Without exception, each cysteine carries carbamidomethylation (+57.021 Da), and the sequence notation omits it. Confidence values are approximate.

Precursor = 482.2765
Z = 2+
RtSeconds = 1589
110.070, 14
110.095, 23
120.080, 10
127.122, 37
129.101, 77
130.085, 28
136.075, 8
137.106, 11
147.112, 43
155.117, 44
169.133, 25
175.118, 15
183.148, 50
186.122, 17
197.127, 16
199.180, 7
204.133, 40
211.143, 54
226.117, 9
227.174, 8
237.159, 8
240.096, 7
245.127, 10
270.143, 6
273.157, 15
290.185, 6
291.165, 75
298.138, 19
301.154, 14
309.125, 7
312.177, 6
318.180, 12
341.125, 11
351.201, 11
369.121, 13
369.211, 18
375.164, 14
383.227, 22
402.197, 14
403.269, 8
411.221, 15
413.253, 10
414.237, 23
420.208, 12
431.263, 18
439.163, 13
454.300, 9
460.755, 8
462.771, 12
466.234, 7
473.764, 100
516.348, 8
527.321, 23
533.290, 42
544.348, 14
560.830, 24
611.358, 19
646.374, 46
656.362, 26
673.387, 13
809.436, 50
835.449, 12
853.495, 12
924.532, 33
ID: [+26.0157]-KYILESGK (confidence 90%)
Theoretical neutral mass: 962.5437 Da; Precursor error: -5.4 ppm; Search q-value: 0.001; From protein: Tryptophan 2 3-dioxygenase (Vermilion)-like protein (Fjoh_0731, A5FM08); Residues: 263-270; Taxon: Flavobacterium johnsoniae; Order not fixed by the main ion series: none
Matched peaks: a1 127.122; y1-H2O 129.101; y1-NH3 130.085; immonium Y 136.075; y1 147.112; b1 155.117; y2-H2O 186.122; int IL-CO 199.180; y2 204.133; int IL 227.174; y3-H2O 273.157; a2 290.185; y3 291.165; b2-NH3 301.154; b2 318.180; y4-H2O 402.197; a3 403.269; b3-H2O 413.253; b3-NH3 414.237; y4 420.208; b3 431.263; prec-NH3++ 473.764; a4 516.348; b4-NH3 527.321; y5 533.290; b4 544.348; y6 646.374; b5-NH3 656.362; b5 673.387; y7 809.436

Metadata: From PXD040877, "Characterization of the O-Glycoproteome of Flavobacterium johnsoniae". Derived from Flavobacterium johnsoniae UW101. Sample conditions: strain: UW101; material: soluble fraction; extract: SDS-PAGE gel bands, trypsin digest. Peptides were generated by digestion with trypsin. The mass spectrometer used for acquisition was Orbitrap Fusion Lumos.